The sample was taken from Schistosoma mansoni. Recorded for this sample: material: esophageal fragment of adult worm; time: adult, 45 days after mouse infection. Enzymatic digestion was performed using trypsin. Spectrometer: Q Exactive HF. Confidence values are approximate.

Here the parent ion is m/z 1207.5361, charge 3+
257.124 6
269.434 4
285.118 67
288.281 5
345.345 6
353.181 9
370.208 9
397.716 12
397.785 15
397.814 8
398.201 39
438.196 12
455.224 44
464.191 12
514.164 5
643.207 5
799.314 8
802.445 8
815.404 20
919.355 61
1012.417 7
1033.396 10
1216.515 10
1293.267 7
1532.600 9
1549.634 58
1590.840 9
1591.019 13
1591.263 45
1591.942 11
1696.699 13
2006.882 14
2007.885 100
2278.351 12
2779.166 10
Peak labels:
* 464.191 = y3 +C(cam)ER
* 919.355 = y7
* 1033.396 = y8 +N
* 1549.634 = y13
* 1696.699 = y14 +F
* 2007.885 = y17 +PTL
* 285.118 = b3 +(ac)-AGN
* 398.201 = b4 +L
* 455.224 = b5 +G
* 815.404 = b8 +FNV
* 1532.600 = y13-17
* 438.196 = b5-17
* 257.124 = a3
* 370.208 = a4
Peptide: (ac)-AGNLGFNVGSC(cam)GSNVHPTLFPASNFNPENDC(cam)ER
P(correct): 90%
Lower-ranked matches: none close
PTMs: acetylation on the N-terminus, carbamidomethylation on C11 and carbamidomethylation on C31; Calculated mass: 3619.5845 Da; Precursor mass error: +0.5 ppm; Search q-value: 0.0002; Protein: Annexin (G4VI62); Position in protein: 2-34; Organism: Schistosoma mansoni; Precursor neutral mass: 3619.586 Da; Order taken from the database: A1-N3, F6-V8, G9-H16, P17-L19, P21-F25, P27-D30, C31-R33